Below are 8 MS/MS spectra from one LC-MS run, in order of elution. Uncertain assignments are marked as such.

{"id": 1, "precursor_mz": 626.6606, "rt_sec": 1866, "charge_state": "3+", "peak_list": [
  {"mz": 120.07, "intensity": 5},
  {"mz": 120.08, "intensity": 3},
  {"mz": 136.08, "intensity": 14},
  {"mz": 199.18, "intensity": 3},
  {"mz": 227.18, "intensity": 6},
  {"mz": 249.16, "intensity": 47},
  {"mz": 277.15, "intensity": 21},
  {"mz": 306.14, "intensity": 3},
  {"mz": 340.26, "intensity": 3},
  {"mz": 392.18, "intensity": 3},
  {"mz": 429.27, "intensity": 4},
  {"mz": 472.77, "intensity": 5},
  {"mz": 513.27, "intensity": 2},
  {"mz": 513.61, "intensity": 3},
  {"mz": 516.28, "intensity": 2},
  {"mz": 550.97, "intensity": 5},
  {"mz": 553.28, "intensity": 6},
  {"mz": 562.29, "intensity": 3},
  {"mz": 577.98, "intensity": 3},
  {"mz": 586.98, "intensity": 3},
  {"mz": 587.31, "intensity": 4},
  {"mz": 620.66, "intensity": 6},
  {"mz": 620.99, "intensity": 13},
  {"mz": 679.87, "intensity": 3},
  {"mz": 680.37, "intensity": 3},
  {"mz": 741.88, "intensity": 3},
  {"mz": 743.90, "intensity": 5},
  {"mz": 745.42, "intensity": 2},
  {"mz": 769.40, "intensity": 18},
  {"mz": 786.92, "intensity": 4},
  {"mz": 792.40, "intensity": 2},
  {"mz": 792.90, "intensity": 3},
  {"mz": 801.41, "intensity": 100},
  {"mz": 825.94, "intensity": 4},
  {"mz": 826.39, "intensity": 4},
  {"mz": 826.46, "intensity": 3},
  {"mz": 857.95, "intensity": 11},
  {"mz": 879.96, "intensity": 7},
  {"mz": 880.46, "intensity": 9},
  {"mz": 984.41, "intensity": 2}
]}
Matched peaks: 120.07 (y1 +T), 306.14 (y2 +W), 516.28 (y4 +PI), 745.42 (y6 +TK), 679.87 (y11 2+), 743.90 (y12 2+ +Q), 801.41 (y13 2+ +D), 857.95 (y14 2+ +I), 277.15 (b2 +YI), 392.18 (b3 +D), 786.92 (b13 2+), 879.96 (b14 2+ +W), 792.40 (y13-H2O 2+), 792.90 (y13-NH3 2+), 249.16 (a2), 620.66 (precursor-H2O 3+), 136.08 (imm. Y), 680.37 (y11 2+ isotope), 880.46 (b14 2+ isotope)
Match: YIDQEELNKTKPIWT (confidence 0.99)
Error: +1.5 ppm | Cleavages seen: 8 of 14

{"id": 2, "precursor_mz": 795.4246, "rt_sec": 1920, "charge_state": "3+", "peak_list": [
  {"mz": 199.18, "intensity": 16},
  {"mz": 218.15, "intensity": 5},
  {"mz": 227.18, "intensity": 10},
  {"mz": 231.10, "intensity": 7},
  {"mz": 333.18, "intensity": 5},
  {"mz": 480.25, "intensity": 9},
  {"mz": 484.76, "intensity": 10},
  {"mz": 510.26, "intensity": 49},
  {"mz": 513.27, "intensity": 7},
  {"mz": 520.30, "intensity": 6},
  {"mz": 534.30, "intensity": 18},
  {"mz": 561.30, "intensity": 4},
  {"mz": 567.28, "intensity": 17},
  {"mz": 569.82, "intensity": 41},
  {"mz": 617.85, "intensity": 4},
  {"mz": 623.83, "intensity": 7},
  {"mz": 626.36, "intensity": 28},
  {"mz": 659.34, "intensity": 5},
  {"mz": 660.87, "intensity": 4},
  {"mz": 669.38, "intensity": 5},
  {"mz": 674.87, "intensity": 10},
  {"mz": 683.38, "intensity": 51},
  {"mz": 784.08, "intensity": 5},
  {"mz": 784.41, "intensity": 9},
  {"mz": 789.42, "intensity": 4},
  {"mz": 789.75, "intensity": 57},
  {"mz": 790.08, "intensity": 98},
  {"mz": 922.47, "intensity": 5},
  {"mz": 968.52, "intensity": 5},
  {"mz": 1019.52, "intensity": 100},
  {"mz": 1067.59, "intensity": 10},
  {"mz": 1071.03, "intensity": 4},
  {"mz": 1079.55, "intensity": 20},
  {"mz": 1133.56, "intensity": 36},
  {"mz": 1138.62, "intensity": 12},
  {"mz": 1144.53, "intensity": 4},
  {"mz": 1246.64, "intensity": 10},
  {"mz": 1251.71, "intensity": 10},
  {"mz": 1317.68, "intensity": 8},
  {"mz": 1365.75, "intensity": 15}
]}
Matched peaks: 218.15 (y2 +AK), 333.18 (y3 +D), 480.25 (y4 +F), 922.47 (y8), 1019.52 (y9 +P), 510.26 (y9 2+), 1133.56 (y10 +N), 567.28 (y10 2+), 1246.64 (y11 +L), 623.83 (y11 2+), 1317.68 (y12 +A), 659.34 (y12 2+), 1079.55 (y20 2+), 227.18 (b2 +LI), 968.52 (b9), 484.76 (b9 2+), 1067.59 (b10 +V), 534.30 (b10 2+), 1138.62 (b11 +A), 569.82 (b11 2+), 1251.71 (b12 +L), 626.36 (b12 2+), 1365.75 (b13 +N), 683.38 (b13 2+), 561.30 (y5-H2O), 1071.03 (y20-NH3 2+), 617.85 (b12-NH3 2+), 674.87 (b13-NH3 2+), 199.18 (a2), 789.42 (precursor-H2O 3+), 789.75 (precursor-NH3 3+), 790.08 (precursor-NH3 3+ isotope)
Match: LIGDAAK[Carbamidomethyl]NQVALNPQNTVFDAK (confidence 0.30)

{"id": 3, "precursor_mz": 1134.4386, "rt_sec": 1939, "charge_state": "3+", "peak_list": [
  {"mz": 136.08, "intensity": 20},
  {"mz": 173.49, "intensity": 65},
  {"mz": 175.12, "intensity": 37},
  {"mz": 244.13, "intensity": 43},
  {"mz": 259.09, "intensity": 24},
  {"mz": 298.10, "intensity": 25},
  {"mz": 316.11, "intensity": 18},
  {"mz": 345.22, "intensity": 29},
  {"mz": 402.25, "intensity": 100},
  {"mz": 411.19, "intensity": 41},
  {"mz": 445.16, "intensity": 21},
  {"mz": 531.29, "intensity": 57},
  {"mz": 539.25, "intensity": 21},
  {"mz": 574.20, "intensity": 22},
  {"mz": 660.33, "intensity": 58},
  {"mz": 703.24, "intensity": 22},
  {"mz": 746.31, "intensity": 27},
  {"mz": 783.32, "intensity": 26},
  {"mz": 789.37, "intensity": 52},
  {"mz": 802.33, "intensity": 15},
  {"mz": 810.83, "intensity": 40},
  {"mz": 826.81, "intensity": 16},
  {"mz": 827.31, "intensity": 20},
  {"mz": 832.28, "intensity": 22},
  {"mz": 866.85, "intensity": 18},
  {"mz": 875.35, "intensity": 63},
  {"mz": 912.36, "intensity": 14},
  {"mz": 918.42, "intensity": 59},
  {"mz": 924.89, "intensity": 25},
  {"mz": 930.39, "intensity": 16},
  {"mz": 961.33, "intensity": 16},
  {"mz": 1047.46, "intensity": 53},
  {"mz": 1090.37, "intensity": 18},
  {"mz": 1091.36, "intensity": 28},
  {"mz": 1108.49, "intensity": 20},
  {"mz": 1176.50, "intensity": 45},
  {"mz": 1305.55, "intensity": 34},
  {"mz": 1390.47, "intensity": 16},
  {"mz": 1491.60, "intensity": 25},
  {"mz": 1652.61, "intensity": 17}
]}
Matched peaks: 175.12 (y1 +R), 345.22 (y3 +GL), 402.25 (y4 +G), 531.29 (y5 +E), 660.33 (y6 +E), 789.37 (y7 +E), 918.42 (y8 +E), 1047.46 (y9 +E), 1176.50 (y10 +E), 1305.55 (y11 +E), 1491.60 (y13 +GE), 746.31 (y13 2+), 810.83 (y14 2+ +E), 875.35 (y15 2+ +E), 924.89 (y16 2+ +V), 316.11 (b2 +EE[Carbamidomethyl]), 1390.47 (b11), 1652.61 (b13 +YV), 298.10 (b2-H2O), 411.19 (b3-H2O), 539.25 (b4-H2O), 783.32 (b6-H2O), 912.36 (b7-H2O), 259.09 (internal-EE), 445.16 (internal-EEGE), 136.08 (imm. Y)
Match: EE[Carbamidomethyl]IQDEEDDDDYVEEGEEEEEEEEGGLR (confidence 0.35); or E[Carbamidomethyl]EIQDEEDDDDYVEEGEEEEEEEEGGLR (confidence 0.30); or [Carbamidomethyl]-EEIQDEEDDDDYVEEGEEEEEEEEGGLR (confidence 0.05)
Too few site-determining ions to place the modification firmly.

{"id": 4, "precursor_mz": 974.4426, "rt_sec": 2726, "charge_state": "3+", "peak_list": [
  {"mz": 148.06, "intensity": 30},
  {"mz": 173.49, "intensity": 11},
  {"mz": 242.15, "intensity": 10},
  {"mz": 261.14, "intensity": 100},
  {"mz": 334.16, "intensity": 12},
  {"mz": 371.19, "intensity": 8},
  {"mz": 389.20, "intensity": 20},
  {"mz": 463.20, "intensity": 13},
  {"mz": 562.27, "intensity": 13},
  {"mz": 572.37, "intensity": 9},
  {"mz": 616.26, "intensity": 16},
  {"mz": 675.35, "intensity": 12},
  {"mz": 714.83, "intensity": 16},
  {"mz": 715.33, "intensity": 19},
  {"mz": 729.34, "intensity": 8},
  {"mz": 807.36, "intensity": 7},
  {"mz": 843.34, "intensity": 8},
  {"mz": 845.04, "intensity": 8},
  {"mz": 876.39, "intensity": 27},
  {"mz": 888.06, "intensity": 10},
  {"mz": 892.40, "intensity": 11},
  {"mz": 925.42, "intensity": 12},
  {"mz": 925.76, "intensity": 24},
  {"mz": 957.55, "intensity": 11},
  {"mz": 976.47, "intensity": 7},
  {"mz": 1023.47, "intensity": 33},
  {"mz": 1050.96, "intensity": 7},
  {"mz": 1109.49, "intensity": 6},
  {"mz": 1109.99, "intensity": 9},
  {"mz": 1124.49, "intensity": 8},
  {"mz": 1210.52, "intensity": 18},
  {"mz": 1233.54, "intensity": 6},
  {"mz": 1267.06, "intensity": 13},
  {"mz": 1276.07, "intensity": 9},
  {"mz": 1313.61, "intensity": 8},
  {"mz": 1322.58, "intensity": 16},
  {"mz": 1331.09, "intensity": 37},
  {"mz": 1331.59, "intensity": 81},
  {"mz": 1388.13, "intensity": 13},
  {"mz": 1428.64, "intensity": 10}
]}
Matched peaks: 148.06 (y1 +E), 261.14 (y2 +L), 389.20 (y3 +Q), 876.39 (y8), 925.42 (y25 3+), 334.16 (b2 +FW), 463.20 (b3 +E), 562.27 (b4 +V), 675.35 (b5 +I), 1313.61 (b11), 1428.64 (b12 +D), 714.83 (b12 2+), 892.40 (b16 2+), 1023.47 (b18 2+ +YV), 1109.49 (b20 2+ +GD), 1210.52 (b22 2+ +SD), 1267.06 (b23 2+ +L), 1331.09 (b24 2+ +Q), 371.19 (y3-H2O), 1322.58 (b24-NH3 2+), 242.15 (internal-LQ), 715.33 (b12 2+ isotope), 925.76 (y25 3+ isotope), 1109.99 (b20 2+ isotope), 1331.59 (b24 2+ isotope)
Match: FWEVISDEHGIDPSGNYVGDSDLQLE (confidence 0.99)
Error: +0.7 ppm | Cleavages seen: 14 of 25 | Species: Homo sapiens

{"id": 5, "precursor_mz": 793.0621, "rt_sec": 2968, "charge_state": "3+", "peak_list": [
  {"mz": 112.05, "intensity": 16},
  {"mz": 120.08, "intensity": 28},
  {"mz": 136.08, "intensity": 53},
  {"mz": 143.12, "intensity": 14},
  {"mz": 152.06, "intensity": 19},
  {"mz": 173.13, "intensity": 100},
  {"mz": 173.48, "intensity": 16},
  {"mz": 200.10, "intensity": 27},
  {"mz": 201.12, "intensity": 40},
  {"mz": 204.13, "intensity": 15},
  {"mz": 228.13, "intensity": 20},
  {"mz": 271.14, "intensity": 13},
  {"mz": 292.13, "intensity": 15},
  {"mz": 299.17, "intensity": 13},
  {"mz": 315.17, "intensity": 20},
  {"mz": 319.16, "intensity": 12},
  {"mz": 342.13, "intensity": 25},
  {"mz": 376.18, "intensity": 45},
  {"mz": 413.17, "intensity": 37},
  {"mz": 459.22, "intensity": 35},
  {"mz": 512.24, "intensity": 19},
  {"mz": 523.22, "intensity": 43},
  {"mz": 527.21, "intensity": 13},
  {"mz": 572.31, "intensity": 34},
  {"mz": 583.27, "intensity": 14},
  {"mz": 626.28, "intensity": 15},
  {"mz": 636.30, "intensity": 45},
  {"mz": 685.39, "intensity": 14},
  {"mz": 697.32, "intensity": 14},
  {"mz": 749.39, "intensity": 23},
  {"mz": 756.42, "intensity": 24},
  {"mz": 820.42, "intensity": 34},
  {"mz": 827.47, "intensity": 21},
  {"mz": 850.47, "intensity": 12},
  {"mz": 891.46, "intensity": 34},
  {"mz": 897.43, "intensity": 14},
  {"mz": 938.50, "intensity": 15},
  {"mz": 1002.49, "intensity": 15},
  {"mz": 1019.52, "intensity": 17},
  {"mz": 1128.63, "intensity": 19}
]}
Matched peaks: 204.13 (y1 +K[Carbamidomethyl]), 319.16 (y2 +D), 376.18 (y3 +G), 523.22 (y4 +M[Oxidation]), 636.30 (y5 +L), 749.39 (y6 +I), 820.42 (y7 +A), 891.46 (y8 +A), 1019.52 (y9 +Q), 201.12 (b2 +SI), 315.17 (b3 +N), 897.43 (b9), 459.22 (y4-CH4SO), 572.31 (y5-CH4SO), 685.39 (y6-CH4SO), 756.42 (y7-CH4SO), 827.47 (y8-CH4SO), 1002.49 (y9-NH3), 173.13 (a2), 200.10 (internal-QA), 228.13 (internal-IN), 271.14 (internal-QAA), 292.13 (internal-AYG), 299.17 (internal-AVQ), 342.13 (internal-PDE), 413.17 (internal-PDEA), 512.24 (internal-PDEAV), 583.27 (internal-PDEAVA), 136.08 (imm. Y)
Match: SINPDEAVAYGAAVQAAILM[Oxidation]GDK[Carbamidomethyl] (confidence 0.70); or SINPDEAVAYGAAVQAAILM[Oxidation]GD[Carbamidomethyl]K (confidence 0.05)
Too few site-determining ions to place the modification firmly.

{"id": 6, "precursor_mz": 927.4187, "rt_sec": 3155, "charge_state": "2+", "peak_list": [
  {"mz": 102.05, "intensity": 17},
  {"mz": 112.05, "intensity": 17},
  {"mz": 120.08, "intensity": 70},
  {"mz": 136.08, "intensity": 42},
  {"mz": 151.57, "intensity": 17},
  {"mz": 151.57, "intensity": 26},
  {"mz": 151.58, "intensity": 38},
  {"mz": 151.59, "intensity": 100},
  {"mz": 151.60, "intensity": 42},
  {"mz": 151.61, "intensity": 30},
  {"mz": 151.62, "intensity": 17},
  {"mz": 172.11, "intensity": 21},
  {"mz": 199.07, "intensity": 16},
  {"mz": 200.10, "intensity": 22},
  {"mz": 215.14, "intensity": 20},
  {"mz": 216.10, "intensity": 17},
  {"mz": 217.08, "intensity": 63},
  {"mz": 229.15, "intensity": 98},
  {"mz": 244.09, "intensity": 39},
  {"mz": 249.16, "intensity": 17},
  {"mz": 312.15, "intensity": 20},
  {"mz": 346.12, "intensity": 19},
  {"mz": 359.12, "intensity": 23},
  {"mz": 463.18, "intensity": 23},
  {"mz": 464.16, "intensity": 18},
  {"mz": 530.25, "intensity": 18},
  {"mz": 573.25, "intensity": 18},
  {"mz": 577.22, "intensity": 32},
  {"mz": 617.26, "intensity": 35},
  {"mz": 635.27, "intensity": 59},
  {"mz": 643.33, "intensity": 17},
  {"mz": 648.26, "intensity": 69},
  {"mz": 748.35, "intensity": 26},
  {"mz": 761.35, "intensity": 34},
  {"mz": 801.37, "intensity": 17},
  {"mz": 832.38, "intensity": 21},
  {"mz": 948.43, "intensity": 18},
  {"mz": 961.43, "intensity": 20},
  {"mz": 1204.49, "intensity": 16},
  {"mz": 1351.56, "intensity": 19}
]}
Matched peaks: 464.16 (y4), 635.27 (b6), 748.35 (b7 +I), 948.43 (b9 +AE), 617.26 (b6-H2O), 801.37 (b8-H2O), 102.05 (imm. E), 120.08 (imm. F)
Match: TAFDEAIAELDTLNEDS (confidence 0.90)
Error: +0.8 ppm | Cleavages seen: 4 of 16 | Species: Homo sapiens

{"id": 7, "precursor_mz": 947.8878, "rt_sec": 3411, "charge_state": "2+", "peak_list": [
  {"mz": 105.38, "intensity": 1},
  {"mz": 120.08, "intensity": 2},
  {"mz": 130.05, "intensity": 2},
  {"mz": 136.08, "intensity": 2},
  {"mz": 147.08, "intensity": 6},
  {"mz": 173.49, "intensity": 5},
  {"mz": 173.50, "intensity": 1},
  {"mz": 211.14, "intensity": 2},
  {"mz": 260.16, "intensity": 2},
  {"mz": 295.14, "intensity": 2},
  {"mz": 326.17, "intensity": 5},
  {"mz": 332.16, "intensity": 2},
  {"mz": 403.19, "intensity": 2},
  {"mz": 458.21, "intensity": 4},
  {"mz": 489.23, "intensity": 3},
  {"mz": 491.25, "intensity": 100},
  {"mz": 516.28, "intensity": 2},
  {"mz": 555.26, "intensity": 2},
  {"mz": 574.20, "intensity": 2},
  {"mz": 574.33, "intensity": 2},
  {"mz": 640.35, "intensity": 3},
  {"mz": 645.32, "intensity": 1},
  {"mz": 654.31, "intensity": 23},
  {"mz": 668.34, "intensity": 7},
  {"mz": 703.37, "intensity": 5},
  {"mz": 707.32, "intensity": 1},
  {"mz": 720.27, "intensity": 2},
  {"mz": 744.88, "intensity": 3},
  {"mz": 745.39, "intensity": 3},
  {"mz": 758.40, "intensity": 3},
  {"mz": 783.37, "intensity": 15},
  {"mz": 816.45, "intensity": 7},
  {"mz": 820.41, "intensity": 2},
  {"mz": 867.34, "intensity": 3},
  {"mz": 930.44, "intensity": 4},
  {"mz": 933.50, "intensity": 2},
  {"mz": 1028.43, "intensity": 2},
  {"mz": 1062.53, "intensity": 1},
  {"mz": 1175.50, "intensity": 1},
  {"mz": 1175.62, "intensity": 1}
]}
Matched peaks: 147.08 (y1 +Q), 260.16 (y2 +I), 720.27 (y6), 867.34 (y7 +F), 295.14 (b2 +FF), 1028.43 (b8), 1175.50 (b9 +F), 130.05 (y1-NH3), 120.08 (imm. F)
Match: FFNDFEDLFDDDDIQ (confidence 0.90)
Error: +1.6 ppm | Cleavages seen: 5 of 14 | Species: Homo sapiens

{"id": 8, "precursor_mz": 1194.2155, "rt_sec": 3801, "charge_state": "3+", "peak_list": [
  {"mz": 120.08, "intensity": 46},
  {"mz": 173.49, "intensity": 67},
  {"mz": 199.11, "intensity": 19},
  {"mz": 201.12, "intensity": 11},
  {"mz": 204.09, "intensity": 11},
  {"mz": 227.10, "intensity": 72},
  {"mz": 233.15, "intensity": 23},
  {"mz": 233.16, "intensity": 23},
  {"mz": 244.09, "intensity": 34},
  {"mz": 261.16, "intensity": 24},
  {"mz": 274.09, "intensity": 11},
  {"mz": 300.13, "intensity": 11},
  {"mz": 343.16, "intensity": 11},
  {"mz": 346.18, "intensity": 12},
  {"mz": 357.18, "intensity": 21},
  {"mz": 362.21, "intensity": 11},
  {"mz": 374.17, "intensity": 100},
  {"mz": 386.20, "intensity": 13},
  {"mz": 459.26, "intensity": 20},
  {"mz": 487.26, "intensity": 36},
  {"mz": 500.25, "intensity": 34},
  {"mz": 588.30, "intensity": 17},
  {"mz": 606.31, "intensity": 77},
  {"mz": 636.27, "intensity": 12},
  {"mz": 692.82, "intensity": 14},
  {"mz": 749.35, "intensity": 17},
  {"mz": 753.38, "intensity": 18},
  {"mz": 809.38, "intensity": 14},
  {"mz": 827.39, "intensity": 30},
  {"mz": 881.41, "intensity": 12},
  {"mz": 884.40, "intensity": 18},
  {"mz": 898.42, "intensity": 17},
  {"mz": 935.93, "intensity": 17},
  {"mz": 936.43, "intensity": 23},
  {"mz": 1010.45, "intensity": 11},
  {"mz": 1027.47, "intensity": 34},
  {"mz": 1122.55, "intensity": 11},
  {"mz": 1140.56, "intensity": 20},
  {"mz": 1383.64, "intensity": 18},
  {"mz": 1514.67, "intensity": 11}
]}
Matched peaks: 233.15 (y2 +LT), 606.31 (y5 +PEF), 753.38 (y6 +F), 201.12 (b2 +SL), 386.20 (b4 +GQ), 500.25 (b5 +N), 827.39 (b8 +PTE), 898.42 (b9 +A), 1027.47 (b10 +E), 1140.56 (b11 +L), 1383.64 (b13 +QD), 1514.67 (b14 +M), 362.21 (y3-H2O), 588.30 (y5-H2O), 809.38 (b8-H2O), 881.41 (b9-NH3), 1010.45 (b10-NH3), 1122.55 (b11-H2O), 199.11 (internal-PT), 227.10 (internal-PE), 233.16 (internal-FL-CO), 244.09 (internal-QD), 261.16 (internal-FL), 300.13 (internal-GQN), 343.16 (internal-NEV), 357.18 (internal-LQD), 374.17 (internal-FPE), 487.26 (internal-PEFL), 120.08 (imm. F)
Match: SLGQNPTEAELQDMINEVDADGNGTIDFPEFLT (confidence 0.90)
Error: +1.3 ppm | Cleavages seen: 12 of 32 | Species: Homo sapiens

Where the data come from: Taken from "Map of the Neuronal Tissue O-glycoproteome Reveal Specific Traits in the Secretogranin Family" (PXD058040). The sample was sourced from Homo sapiens. Conditions of this sample: strain: SH-SY5Y; material: conditioned culture medium (secretome); genotype: wild type; medium: serum-free RPMI. Proteins were digested with trypsin. These are HCD spectra acquired on Orbitrap Fusion.